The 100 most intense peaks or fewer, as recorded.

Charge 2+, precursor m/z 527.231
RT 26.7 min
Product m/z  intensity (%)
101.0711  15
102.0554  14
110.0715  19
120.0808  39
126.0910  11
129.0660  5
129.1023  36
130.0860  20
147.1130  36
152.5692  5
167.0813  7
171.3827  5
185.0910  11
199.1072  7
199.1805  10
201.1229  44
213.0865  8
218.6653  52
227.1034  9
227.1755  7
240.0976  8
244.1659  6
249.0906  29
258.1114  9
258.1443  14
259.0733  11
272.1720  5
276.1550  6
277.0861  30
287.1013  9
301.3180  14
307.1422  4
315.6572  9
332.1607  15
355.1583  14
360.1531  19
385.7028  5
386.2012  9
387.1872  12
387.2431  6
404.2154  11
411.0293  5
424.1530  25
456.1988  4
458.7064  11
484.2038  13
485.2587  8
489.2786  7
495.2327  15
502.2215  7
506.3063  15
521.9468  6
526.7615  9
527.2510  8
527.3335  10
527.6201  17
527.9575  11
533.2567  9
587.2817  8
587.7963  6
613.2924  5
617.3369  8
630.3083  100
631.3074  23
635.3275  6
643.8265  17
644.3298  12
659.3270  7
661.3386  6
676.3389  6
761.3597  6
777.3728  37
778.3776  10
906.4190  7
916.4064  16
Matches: {"M(+15.99)EFPEQEK": "confident"}
Modified residues: oxidation on M1; Formula: C45H68N10O17S; Calculated monoisotopic mass: 1052.4485 Da; Matched intensity: 56%; Bonds covered: 7 of 7; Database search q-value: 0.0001; From protein: Microtubule-associated protein 2 (Map2, P20357); Protein positions: 159-166; Measured neutral mass: 1052.447 Da; Residues the ladder does not order: none
Fragment assignments:
imm(Q) 101.07
imm(E) 102.06
imm(F) 120.08
y1-H2O 129.10
y1-NH3 130.09
y1 147.11
internal PE-CO 199.11
b2-CH4SO 213.09
internal PE 227.10
a2 249.09
y2-H2O 258.14
b2-H2O 259.07
y2 276.16
b2 277.09
y5-NH3^2+ 307.14
y5^2+ 315.66
internal PEQ 355.16
b3-CH4SO 360.15
y3-H2O 386.20
y3-NH3 387.19
y3 404.22
b3 424.15
internal PEQE 484.20
prec-CH4SO^2+ 495.23
y4 533.26
y5 630.31
y5 iso1 631.31
y6 777.37
y6 iso1 778.38
y7 906.42

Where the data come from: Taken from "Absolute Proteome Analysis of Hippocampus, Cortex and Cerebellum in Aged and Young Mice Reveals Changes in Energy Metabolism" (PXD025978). The sample originates from Mus musculus. Recorded for this sample: strain: C57BL/10J; extract: SDS lysate, MED FASP LysC and trypsin digest. Digest: trypsin. The instrument in this experiment was Q Exactive HF; ions were fragmented by HCD.